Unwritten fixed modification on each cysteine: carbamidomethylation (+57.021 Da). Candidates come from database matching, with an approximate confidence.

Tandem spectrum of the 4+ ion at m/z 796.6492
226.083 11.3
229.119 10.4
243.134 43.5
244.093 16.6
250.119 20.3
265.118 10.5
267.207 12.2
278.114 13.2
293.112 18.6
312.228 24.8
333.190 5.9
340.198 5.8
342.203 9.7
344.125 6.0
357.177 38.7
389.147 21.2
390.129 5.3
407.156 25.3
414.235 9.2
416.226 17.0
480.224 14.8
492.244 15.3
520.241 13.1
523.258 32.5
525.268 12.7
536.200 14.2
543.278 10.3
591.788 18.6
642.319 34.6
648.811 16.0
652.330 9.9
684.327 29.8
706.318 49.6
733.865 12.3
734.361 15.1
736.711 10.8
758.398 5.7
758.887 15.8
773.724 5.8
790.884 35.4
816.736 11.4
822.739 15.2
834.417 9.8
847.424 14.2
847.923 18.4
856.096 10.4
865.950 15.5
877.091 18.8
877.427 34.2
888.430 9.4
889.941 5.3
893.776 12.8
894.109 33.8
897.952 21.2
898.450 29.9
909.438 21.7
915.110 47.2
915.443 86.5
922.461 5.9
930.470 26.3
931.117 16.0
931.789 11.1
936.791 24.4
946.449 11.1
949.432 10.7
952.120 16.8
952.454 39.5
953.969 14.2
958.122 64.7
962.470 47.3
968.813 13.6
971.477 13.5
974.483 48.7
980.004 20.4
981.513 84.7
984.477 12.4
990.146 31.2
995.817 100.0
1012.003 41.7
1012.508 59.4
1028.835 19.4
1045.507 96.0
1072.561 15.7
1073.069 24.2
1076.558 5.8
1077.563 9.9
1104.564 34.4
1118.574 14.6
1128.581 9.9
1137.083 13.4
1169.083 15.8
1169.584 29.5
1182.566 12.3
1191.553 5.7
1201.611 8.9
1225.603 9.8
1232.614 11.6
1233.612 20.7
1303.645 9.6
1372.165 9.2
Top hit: VVIENYEEGKVETLNVANHPNKPEM(+15.99)GTR (secure)
Chemical formula: C136H219N39O47S
Error: +0.3 ppm
Bond coverage: 22 of 27
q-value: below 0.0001
Source protein: Glutamine--tRNA ligase (glnS, B6EHL7)
Location: 352-379
Taxon: Aliivibrio salmonicida
Measured neutral mass: 3182.568 Da
Residues whose order the peaks leave open: G9-K10, T13-L14, P23-E24, G26-R28
What each peak is: 995.817 is y26+++, 1045.507 is y9, 915.443 is y24+++ isotope, 981.513 is y9-CH4SO, 958.122 is y25+++, 1012.508 is y18++ isotope, 706.318 is y6, 962.470 is y17++, 915.110 is y24+++, 1012.003 is y18++, 357.177 is internal-IEN, 790.884 is y14++, 642.319 is y6-CH4SO, 1104.564 is y20++, 877.427 is y23+++ isotope, 523.258 is y9++, 898.450 is y16++ isotope, 684.327 is y12++, 1169.584 is y21++ isotope, 930.470 is y17-CH4SO++, 407.156 is internal-ENY, 312.228 is b3, 1073.069 is y20-CH4SO++ isotope, 897.952 is y16++, 389.147 is internal-ENY-H2O, 1233.612 is y22++, 980.004 is y18-CH4SO++, 1028.835 is y27+++, 877.091 is y23+++, 591.788 is y10++, 416.226 is y4-CH4SO, 648.811 is y11++, 1169.083 is y21++, 758.887 is y14-CH4SO++, 1072.561 is y20-CH4SO++, 865.950 is y16-CH4SO++, 822.739 is y22+++, 734.361 is y13++ isotope, 480.224 is y4, 1118.574 is b20++, 536.200 is internal-ENYE, 847.424 is b7, 1137.083 is y21-CH4SO++, 520.241 is internal-IENY, 1182.566 is y10, 733.865 is y13++, 1232.614 is y11-CH4SO, 736.711 is y20+++, 652.330 is y12-CH4SO++, 834.417 is y7, 342.203 is internal-VIE, 1303.645 is y12-CH4SO, 414.235 is internal-EGKV, 1372.165 is y24++, 1201.611 is y22-CH4SO++, 333.190 is y3, 340.198 is internal-PNK

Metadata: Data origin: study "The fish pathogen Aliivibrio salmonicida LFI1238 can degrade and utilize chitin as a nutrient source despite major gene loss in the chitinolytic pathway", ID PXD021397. The analysed material came from Aliivibrio salmonicida LFI1238. Experimental condition: strain: LFI1238; medium: minimal medium with 1% beta-chitin as sole carbon source; time: mid-exponential phase. Digested with trypsin. Acquisition details: instrument Q Exactive, fragmentation HCD.